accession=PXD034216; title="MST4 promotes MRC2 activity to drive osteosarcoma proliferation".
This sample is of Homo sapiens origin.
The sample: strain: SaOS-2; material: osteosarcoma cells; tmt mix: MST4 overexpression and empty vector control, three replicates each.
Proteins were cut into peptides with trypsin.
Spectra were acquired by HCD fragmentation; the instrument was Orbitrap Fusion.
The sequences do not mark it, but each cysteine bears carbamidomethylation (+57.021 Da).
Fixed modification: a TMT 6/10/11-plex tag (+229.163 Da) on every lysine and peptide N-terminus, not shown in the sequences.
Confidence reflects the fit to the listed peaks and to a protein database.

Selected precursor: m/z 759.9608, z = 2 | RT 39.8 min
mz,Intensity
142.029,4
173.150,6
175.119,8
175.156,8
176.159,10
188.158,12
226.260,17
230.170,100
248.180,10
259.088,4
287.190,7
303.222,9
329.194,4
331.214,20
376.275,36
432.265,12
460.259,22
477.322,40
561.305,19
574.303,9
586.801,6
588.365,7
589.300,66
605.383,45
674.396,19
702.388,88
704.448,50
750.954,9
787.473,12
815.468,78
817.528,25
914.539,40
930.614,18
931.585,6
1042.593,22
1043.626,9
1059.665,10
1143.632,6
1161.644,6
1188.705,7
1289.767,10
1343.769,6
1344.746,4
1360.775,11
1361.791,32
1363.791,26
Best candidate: TEELIVQTK
Confidence in the match: 0.99
Modifications: only the fixed ones | Bonds covered: 8 of 8 | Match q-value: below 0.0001 | From protein: Neurolysin, mitochondrial (NLN, Q9BYT8) | Location: 61-69 | Order not shown by the fragments: none
Labelled peaks: [(230.17, "intact tag"), (303.22, "a1"), (331.21, "b1"), (376.28, "y1"), (432.27, "a2"), (460.26, "b2"), (477.32, "y2"), (561.31, "a3"), (589.30, "b3"), (605.38, "y3"), (702.39, "b4"), (704.45, "y4"), (750.95, "p-H2O++"), (787.47, "a5"), (815.47, "b5"), (817.53, "y5"), (914.54, "b6"), (930.61, "y6"), (1042.59, "b7"), (1059.67, "y7"), (1143.63, "b8"), (1188.71, "y8")]